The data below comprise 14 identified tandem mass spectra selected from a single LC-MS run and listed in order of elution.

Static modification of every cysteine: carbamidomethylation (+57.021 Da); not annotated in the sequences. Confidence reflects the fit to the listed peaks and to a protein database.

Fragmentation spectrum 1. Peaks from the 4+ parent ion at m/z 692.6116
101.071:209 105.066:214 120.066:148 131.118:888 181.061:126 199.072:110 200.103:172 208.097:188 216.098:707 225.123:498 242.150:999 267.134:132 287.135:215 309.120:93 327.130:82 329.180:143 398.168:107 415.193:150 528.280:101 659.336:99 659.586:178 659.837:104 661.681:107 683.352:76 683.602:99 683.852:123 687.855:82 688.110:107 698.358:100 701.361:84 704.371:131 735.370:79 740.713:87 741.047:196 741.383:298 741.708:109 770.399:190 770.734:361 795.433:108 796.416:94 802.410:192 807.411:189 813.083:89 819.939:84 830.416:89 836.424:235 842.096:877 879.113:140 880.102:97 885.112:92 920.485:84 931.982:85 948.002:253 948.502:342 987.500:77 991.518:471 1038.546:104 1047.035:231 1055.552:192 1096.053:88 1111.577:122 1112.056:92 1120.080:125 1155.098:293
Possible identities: {"LQSQAQQSGAQQTKKDKDKKNASFT isolated at M+2": "99%"}
Protein: Septin-11 (SEPTIN11, Q9NVA2); Order taken from the database: L1-Q2, G9-Q11, Q12-D16, K17-D18, K19-S23
Peaks accounted for: 101.07 Imm-Q | 120.07 y1 | 216.10 internal SGA | 225.12 b2-NH3 | 242.15 b2 | 267.13 y2 | 287.14 internal SQA | 329.18 b3 | 415.19 internal QSQA | 528.28 b5 | 687.86 prec-NH3++++ | 688.11 prec-NH3++++ 13C | 770.40 y21+++ | 770.73 y21+++ 13C | 795.43 y7 | 813.08 y22+++ | 819.94 y14++ | 842.10 y23+++ | 948.00 y17++ | 948.50 y17++ 13C | 991.52 y18++ | 1038.55 y9 | 1047.04 y19-NH3++ | 1055.55 y19++ | 1155.10 y21++

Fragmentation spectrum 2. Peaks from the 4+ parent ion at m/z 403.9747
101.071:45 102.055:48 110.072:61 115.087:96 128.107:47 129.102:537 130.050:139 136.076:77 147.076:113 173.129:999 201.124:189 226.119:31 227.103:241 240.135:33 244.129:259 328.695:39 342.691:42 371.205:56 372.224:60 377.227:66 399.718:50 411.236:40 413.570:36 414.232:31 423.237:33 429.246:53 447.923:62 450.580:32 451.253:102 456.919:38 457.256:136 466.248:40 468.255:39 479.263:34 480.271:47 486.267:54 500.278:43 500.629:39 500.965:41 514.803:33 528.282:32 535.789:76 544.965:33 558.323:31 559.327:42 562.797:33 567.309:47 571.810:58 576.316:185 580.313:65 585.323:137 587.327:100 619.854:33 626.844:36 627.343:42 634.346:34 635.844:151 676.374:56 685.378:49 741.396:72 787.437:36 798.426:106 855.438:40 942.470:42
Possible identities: {"SISGKRSAPGGGSKVPQ": "90%"}
Protein: Nucleophosmin (NPM1, P06748); Order taken from the database: S1-I2, S3-A8, P9-G12, S13-K14
Peaks accounted for: 101.07 Imm-Q | 130.05 y1-NH3 | 147.08 y1 | 173.13 a2 | 201.12 b2 | 226.12 y2-H2O | 227.10 y2-NH3 | 244.13 y2 | 372.22 internal GSKV | 399.72 prec-NH3++++ | 457.26 b15+++ | 528.28 b12++ | 558.32 y5 | 562.80 b13-H2O++ | 626.84 b14-H2O++ | 627.34 b14-H2O++ 13C | 635.84 b14++ | 676.37 b15-H2O++ | 685.38 b15++ | 787.44 b8

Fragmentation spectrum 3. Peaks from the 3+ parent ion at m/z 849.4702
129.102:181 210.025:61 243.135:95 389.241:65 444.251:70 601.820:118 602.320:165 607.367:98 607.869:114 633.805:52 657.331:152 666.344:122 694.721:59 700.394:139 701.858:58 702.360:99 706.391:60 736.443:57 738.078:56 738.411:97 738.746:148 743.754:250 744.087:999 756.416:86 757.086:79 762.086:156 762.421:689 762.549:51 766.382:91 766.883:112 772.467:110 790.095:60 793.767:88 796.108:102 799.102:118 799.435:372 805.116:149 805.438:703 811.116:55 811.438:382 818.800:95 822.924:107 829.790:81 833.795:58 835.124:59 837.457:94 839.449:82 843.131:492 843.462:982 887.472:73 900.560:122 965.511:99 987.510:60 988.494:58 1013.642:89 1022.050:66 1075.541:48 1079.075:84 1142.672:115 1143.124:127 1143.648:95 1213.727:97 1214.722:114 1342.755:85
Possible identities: {"ISDIRNCKSKEAEIKRINKEL isolated at M+2": "90%"}
Order taken from the database: I1-D3, I4-K8, S9-K10, R16-N18, K19-L21
Peaks accounted for: 243.14 y2-H2O | 389.24 y3 | 601.82 b10++ | 602.32 b10++ 13C | 607.37 y10++ | 607.87 y10++ 13C | 657.33 b11-H2O++ | 666.34 b11++ | 701.86 b12++ | 702.36 b12++ 13C | 743.75 y18+++ | 744.09 y18+++ 13C | 766.38 b13++ | 766.88 b13++ 13C | 772.47 y6 | 822.92 b14++ | 843.13 prec-NH3+++ | 843.46 prec-NH3+++ 13C | 900.56 y7 | 987.51 b8 | 1013.64 y8 | 1142.67 y9 | 1213.73 y10 | 1214.72 y10 13C | 1342.76 y11

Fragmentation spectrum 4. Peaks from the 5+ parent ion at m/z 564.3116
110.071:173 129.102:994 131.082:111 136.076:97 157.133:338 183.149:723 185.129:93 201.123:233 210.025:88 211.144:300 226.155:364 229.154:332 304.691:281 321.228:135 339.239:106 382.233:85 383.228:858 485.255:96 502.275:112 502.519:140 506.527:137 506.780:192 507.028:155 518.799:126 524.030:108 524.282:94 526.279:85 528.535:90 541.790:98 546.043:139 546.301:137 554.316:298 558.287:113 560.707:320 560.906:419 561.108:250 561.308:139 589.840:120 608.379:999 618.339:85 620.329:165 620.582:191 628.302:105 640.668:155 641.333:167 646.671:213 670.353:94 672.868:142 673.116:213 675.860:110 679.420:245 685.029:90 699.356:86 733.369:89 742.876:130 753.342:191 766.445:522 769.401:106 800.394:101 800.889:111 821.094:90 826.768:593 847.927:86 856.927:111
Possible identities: {"KPLPGRTAASGAAGDKDTKDISAPKPGPL isolated at M+1": "99%"}
Protein: Cytoskeleton-associated protein 5 (CKAP5, Q14008); Order taken from the database: K1-P2, P4-G11, K16-D20, S22-A23, P26-G27, P28-L29
Peaks accounted for: 201.12 internal IS | 211.14 y2-H2O | 226.16 b2 | 229.15 y2 | 304.69 y6++ | 321.23 b3-H2O | 339.24 b3 | 383.23 y4 | 518.80 b11++ | 554.32 b12++ | 560.71 prec-NH3^5 | 560.91 prec-NH3^5 13C | 561.11 prec-NH3^5 13C2 | 561.31 prec-NH3^5 13C3 | 589.84 b13++ | 608.38 y6 | 618.34 b14++ | 646.67 b20+++ | 675.86 b15++ | 766.45 y8 | 769.40 b24+++ | 826.77 y26+++

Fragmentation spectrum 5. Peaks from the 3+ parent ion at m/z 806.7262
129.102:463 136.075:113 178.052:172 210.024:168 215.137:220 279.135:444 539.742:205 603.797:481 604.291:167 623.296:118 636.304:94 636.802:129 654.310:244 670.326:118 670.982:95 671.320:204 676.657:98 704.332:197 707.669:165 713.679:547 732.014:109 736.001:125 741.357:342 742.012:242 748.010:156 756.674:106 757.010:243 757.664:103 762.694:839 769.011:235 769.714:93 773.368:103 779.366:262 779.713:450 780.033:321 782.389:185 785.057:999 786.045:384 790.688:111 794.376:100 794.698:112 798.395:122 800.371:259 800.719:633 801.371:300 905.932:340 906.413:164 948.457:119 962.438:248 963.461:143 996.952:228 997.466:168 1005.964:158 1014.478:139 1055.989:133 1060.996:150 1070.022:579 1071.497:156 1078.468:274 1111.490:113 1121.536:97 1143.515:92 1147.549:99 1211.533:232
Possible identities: {"SSSKRMNTGEKTTMRDLSQM(ox)L isolated at M+1": "90%"}
Protein: Syntaxin-binding protein 1 (STXBP1, P61764); Order taken from the database: S1-K4, R5-E10, T13-D16, L17-Q19
Peaks accounted for: 215.14 y2-CH4SO | 279.14 y2 | 539.74 b10++ | 603.80 b11++ | 654.31 b12++ | 670.33 y11++ | 704.33 y6-H2O | 773.37 b7-H2O | 800.37 prec-H2O+++ | 800.72 prec-NH3+++ | 905.93 b16++ | 997.47 b18-NH3++ | 1005.96 y17-NH3++ | 1014.48 y17++ | 1061.00 b19-H2O++ | 1070.02 b19++ | 1078.47 b10 | 1143.52 b20++

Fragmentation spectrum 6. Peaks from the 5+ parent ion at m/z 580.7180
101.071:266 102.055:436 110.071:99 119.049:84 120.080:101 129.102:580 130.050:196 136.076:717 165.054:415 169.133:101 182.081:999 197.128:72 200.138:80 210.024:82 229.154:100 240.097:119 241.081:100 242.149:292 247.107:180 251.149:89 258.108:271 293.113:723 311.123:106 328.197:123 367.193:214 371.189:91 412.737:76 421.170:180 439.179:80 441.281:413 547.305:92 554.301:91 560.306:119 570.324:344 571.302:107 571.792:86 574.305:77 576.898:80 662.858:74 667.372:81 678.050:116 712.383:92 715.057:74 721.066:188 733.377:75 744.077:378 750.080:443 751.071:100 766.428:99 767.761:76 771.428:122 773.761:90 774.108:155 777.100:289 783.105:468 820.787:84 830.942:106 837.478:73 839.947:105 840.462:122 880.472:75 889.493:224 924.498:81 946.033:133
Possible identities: {"KAQLEPVASPAKKPKVQSGSESVIQEY isolated at M+1": "99%"}
Protein: Plectin (PLEC, Q15149); Order taken from the database: K1-A2, V7-A8, P10-K12, K13-S20
Peaks accounted for: 101.07 Imm-Q | 102.06 Imm-E | 136.08 Imm-Y | 169.13 internal PV-CO | 182.08 y1 | 197.13 internal PV | 200.14 b2 | 240.10 internal QE-H2O | 242.15 internal QL | 258.11 internal QE | 293.11 y2-H2O | 311.12 y2 | 328.20 b3 | 371.19 internal QLE | 421.17 y3-H2O | 439.18 y3 | 441.28 b4 | 570.32 b5 | 667.37 b6 | 678.05 b20+++ | 721.07 b21+++ | 750.08 b22+++ | 783.11 b23+++ | 820.79 b24+++ | 830.94 y15-H2O++ | 837.48 b8 | 839.95 y15++ | 924.50 b9

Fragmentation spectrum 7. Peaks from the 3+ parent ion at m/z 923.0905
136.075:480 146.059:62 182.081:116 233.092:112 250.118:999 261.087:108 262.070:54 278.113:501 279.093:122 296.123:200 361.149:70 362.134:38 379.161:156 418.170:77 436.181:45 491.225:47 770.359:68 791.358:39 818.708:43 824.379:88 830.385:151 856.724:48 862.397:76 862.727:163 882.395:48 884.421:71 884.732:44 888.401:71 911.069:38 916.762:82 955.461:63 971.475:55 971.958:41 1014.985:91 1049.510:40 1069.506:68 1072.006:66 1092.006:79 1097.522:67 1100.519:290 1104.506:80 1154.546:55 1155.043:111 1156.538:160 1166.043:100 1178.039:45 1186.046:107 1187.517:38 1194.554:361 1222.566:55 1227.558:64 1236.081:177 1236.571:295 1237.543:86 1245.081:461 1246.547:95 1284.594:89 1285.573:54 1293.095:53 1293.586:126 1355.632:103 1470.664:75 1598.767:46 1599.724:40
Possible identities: {"NYTGMGNSTNKKDAQSNAARDFVNY isolated at M+1": "99%"}
Protein: ATP-dependent RNA helicase A (DHX9, Q08211); Order taken from the database: N1-Y2, T9-K11, A19-V23
Peaks accounted for: 136.08 Imm-Y | 182.08 y1 | 250.12 a2 | 261.09 b2-NH3 | 278.11 b2 | 279.09 y2-NH3 | 296.12 y2 | 361.15 b3-H2O | 362.13 b3-NH3 | 379.16 b3 | 418.17 b4-H2O | 436.18 b4 | 791.36 y14-NH3++ | 830.39 y23+++ | 884.42 y7 | 916.76 prec-H2O+++ | 955.46 y8 | 971.48 y17++ | 1014.99 y18++ | 1069.51 y9 | 1072.01 y19++ | 1092.01 y20-NH3++ | 1100.52 y20++ | 1156.54 y10 | 1166.04 y21++ | 1186.05 y22-NH3++ | 1194.55 y22++ | 1227.56 b23-NH3++ | 1236.08 b23++ | 1236.57 y23-NH3++ | 1245.08 y23++ | 1284.59 y11 | 1293.10 b24++ | 1293.59 b24++ 13C | 1355.63 y12 | 1470.66 y13 | 1598.77 y14

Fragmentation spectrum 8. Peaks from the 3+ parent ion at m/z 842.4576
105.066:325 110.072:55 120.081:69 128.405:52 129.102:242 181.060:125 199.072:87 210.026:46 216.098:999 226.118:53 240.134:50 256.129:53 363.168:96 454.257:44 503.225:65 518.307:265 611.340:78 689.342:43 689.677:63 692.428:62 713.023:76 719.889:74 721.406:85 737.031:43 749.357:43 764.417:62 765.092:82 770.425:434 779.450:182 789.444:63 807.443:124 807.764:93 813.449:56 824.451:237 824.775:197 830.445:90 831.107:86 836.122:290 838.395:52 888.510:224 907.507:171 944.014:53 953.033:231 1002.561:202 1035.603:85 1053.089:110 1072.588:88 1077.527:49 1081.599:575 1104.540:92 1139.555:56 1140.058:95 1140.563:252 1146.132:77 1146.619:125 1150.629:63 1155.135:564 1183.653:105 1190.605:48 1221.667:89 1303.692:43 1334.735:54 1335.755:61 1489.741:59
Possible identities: {"SQFGTVEKAEIIADKQSGKKRGF isolated at M+1": "99%"}
Protein: Heterogeneous nuclear ribonucleoprotein A0 (HNRNPA0, Q13151); Order taken from the database: S1-Q2, A9-E10, G18-F23
Peaks accounted for: 120.08 Imm-F | 199.07 b2-NH3 | 216.10 b2 | 363.17 b3 | 454.26 y8++ | 503.23 b5-H2O | 518.31 y9++ | 611.34 y11++ | 692.43 y6 | 721.41 y20+++ | 749.36 b7 | 770.43 y21+++ | 779.45 y7 | 824.45 y15++ | 836.12 prec-H2O+++ | 888.51 y16++ | 907.51 y8 | 944.01 y17-H2O++ | 953.03 y17++ | 1002.56 y18++ | 1035.60 y9 | 1053.09 y19++ | 1072.59 y20-H2O++ | 1077.53 b10 | 1081.60 y20++ | 1146.13 y21-H2O++ | 1146.62 y21-NH3++ | 1150.63 y10 | 1155.14 y21++ | 1190.61 b11 | 1221.67 y11 | 1303.69 b12 | 1334.74 y12 | 1489.74 b14

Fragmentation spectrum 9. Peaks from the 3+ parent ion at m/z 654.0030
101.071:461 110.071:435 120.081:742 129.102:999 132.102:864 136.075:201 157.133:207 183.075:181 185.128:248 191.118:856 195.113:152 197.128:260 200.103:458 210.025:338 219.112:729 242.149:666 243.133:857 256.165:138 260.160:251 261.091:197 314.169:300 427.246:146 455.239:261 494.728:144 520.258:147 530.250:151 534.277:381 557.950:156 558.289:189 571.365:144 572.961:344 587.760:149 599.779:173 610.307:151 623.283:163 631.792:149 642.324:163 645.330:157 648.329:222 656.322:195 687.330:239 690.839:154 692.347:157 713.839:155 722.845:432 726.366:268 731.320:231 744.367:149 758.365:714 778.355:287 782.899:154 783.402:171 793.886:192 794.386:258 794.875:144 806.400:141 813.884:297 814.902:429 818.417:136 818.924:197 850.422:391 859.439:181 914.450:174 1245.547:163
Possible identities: {"AFVHM(ox)EKEADAKAAIAQL isolated at M+1": "99%"}
Protein: RNA-binding protein 14 (RBM14, Q96PK6); Order taken from the database: A1-F2, V3-H4, M5-E6, K7-E8
Peaks accounted for: 101.07 Imm-Q | 110.07 Imm-H | 120.08 Imm-F | 132.10 y1 | 157.13 internal AI-CO | 185.13 internal AI | 191.12 a2 | 200.10 internal AQ | 219.11 b2 | 242.15 y2-H2O | 243.13 y2-NH3 | 256.17 internal AAI | 260.16 y2 | 314.17 y3-NH3 | 427.25 a4 | 455.24 b4 | 494.73 b8++ | 530.25 b9++ | 587.76 b10++ | 623.28 b11++ | 687.33 b12++ | 713.84 b13-H2O++ | 722.85 b13++ | 731.32 b6 | 744.37 y14-NH3++ | 758.37 b14++ | 806.40 b15-NH3++ | 814.90 b15++ | 850.42 b16++ | 914.45 b17++ | 1245.55 b11

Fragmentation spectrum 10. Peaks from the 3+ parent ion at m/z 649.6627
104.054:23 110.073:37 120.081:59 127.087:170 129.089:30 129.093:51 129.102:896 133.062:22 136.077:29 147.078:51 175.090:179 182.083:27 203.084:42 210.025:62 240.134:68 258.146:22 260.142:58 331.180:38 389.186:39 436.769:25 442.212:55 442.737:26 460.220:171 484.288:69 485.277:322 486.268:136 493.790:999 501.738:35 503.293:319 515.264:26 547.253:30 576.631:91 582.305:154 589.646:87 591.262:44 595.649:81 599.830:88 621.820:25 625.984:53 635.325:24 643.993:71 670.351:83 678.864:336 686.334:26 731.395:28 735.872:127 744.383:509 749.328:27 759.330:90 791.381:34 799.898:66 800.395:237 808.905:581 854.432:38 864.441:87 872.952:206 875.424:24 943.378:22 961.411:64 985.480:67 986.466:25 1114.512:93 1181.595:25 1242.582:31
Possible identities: {"AMKEMGTPDVRIDTRLN": "99%"}
Protein: Large ribosomal subunit protein eL31 (RPL31, P62899); Order taken from the database: G6-T7, P8-D9, V10-D13, T14-L16
Peaks accounted for: 104.05 Imm-M | 133.06 y1 | 175.09 a2 | 203.08 b2 | 240.13 internal KE-H2O | 258.15 internal KE | 260.14 internal MK | 331.18 b3 | 389.19 internal MKE | 442.21 b4-H2O | 460.22 b4 | 484.29 internal DVRI | 485.28 y4-H2O | 486.27 y4-NH3 | 493.79 y8++ | 503.29 y4 | 582.31 y15+++ | 591.26 b5 | 599.83 y10++ | 625.98 y16+++ | 643.99 prec-NH3+++ | 670.35 y12-NH3++ | 678.86 y12++ | 735.87 y13-NH3++ | 744.38 y13++ | 749.33 b7 | 799.90 y14-H2O++ | 800.40 y14-NH3++ | 808.91 y14++ | 864.44 y15-NH3++ | 872.95 y15++ | 961.41 b9

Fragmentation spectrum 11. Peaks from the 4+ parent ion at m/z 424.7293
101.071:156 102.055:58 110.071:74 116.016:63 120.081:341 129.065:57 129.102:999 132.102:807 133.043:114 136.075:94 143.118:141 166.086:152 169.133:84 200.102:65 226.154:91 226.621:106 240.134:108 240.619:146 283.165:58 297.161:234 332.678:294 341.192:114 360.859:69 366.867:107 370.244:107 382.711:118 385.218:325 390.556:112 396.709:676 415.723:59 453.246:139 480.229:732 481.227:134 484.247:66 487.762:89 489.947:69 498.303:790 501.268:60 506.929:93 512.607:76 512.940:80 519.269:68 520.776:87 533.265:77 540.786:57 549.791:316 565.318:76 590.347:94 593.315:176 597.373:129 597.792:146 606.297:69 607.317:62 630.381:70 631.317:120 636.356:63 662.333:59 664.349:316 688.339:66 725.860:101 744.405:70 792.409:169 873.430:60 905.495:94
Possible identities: {"DRAHIAQLCEKAGLL isolated at M+1": "99%"}
Order taken from the database: D1-H4, K11-G13
Peaks accounted for: 101.07 Imm-Q | 102.06 Imm-E | 110.07 Imm-H | 129.07 internal AG | 132.10 y1 | 133.04 Imm-C(cam) | 200.10 internal AQ | 240.62 b4++ | 297.16 b5++ | 332.68 b6++ | 370.24 internal KAGL | 396.71 b7++ | 453.25 b8++ | 480.23 b4 | 484.25 b13+++ | 533.27 b9++ | 565.32 a5 | 593.32 b5 | 597.79 b10++ | 630.38 y6 | 636.36 a6 | 664.35 b6 | 688.34 b12-H2O++ | 725.86 b13++ | 792.41 b7 | 905.50 b8

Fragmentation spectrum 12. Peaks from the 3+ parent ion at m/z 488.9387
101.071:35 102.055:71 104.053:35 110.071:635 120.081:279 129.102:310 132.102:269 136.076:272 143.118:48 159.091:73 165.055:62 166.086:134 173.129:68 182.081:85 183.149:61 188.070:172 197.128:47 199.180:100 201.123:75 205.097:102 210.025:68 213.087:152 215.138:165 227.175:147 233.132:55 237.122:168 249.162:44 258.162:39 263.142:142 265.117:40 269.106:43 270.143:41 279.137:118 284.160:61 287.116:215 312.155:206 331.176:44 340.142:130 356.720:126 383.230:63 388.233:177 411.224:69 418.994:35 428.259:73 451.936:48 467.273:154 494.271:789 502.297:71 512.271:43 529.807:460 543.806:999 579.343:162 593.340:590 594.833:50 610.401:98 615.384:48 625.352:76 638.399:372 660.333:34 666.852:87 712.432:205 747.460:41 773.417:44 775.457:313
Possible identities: {"RLASPIHPDVVM(ox)L isolated at M+1": "99%"}
Protein: Excitatory amino acid transporter 2 (SLC1A2, P43004); Order taken from the database: R1-S4, P5-I6, P8-D9
Peaks accounted for: 104.05 Imm-M | 110.07 Imm-H | 132.10 y1 | 213.09 internal PD | 215.14 y2-CH4SO | 279.14 y2 | 312.16 internal PDV | 388.23 b7++ | 411.22 internal PDVV | 428.26 b4 | 467.27 prec-CH4SO+++ | 494.27 b9++ | 543.81 b10++ | 593.34 b11++ | 610.40 a6 | 625.35 y6-CH4SO | 638.40 b6 | 666.85 b12++ | 747.46 a7 | 775.46 b7

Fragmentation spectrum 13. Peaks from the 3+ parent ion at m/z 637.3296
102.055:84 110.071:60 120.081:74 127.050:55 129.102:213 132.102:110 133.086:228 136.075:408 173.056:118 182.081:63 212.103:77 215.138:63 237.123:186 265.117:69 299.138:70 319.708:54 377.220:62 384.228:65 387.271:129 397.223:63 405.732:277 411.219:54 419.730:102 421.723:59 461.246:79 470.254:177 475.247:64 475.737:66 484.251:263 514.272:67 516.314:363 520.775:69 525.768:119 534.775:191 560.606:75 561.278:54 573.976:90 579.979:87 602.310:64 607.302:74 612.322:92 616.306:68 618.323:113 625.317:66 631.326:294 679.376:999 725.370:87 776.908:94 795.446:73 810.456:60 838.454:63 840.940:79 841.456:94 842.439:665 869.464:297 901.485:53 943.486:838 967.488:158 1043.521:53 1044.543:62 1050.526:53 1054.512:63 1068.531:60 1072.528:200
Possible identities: {"GN(deam)GKRPNLETYYERVL": "98%"}
Protein: Ganglioside-induced differentiation-associated protein 1 (GDAP1, Q8TB36); Order taken from the database: G3-K4, P6-N7, R14-V15
Peaks accounted for: 102.06 Imm-E | 132.10 y1 | 136.08 Imm-Y | 173.06 b2 | 212.10 internal PN | 237.12 internal TY-CO | 265.12 internal TY | 387.27 y3 | 411.22 b8-NH3++ | 419.73 b8++ | 421.72 y6++ | 475.25 b9-H2O++ | 475.74 b9-NH3++ | 484.25 b9++ | 514.27 b5 | 516.31 y4 | 525.77 b10-H2O++ | 534.78 b10++ | 579.98 y14+++ | 607.30 b11-H2O++ | 616.31 b11++ | 618.32 y15+++ | 631.33 prec-H2O+++ | 679.38 y5 | 725.37 b7 | 776.91 y12++ | 810.46 a8 | 838.45 b8 | 842.44 y6 | 869.46 y14++ | 943.49 y7 | 967.49 b9 | 1050.53 b10-H2O | 1054.51 y8-H2O | 1072.53 y8

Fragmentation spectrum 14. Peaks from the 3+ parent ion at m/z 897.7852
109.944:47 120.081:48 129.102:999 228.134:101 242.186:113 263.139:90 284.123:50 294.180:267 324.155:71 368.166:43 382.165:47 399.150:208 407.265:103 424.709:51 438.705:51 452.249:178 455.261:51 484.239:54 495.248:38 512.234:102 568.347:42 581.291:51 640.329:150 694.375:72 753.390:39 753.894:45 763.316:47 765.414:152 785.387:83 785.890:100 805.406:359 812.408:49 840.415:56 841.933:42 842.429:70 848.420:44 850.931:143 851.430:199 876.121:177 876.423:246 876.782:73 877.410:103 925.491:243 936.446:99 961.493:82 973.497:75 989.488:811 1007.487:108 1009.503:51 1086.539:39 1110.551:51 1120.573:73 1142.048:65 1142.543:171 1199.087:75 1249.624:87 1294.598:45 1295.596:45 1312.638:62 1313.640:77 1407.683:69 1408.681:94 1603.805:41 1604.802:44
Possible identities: {"DM(ox)ACRIILPPEKELAMPGEDLKF isolated at M+2": "99%"}
Protein: Elongation factor Tu, mitochondrial (TUFM, P49411); Order taken from the database: D1-I6, P10-E11, P17-D20, K22-F23
Peaks accounted for: 120.08 Imm-F | 284.12 internal PGE | 294.18 y2 | 324.16 internal PPE | 382.17 b6++ | 399.15 internal PGED | 407.27 y3 | 438.71 b7++ | 452.25 internal PPEK | 484.24 internal PEKE | 495.25 b8++ | 512.23 internal PGEDL | 581.29 internal PPEKE | 640.33 internal PGEDLK | 694.38 internal PPEKEL | 763.32 b6 | 785.39 b13++ | 785.89 b13++ 13C | 805.41 y7 | 812.41 b7-CH4SO | 841.93 b14++ | 842.43 y15-NH3++ | 850.93 y15++ | 851.43 y15++ 13C | 925.49 b8-CH4SO | 936.45 y8 | 961.49 a8 | 989.49 b8 | 1007.49 y9 | 1086.54 b9 | 1120.57 y10 | 1142.05 b20++ | 1142.54 b20++ 13C | 1249.62 y11 | 1295.60 b11-NH3 | 1312.64 b11 | 1313.64 b11 13C | 1603.81 y14 | 1604.80 y14 13C

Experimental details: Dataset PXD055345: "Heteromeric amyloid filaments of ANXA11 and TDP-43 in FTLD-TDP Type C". The material is from Homo sapiens. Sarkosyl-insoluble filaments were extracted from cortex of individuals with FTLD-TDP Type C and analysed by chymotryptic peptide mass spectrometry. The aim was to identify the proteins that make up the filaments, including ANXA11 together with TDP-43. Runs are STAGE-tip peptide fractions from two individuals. Experimental condition: material: prefrontal cortex, sarkosyl-insoluble filament extract; clinical group: FTLD-TDP type C; extract: sarkosyl-insoluble, chymotrypsin digest; fraction: 4. enzyme=chymotrypsin. Measured on Q Exactive Plus (HCD).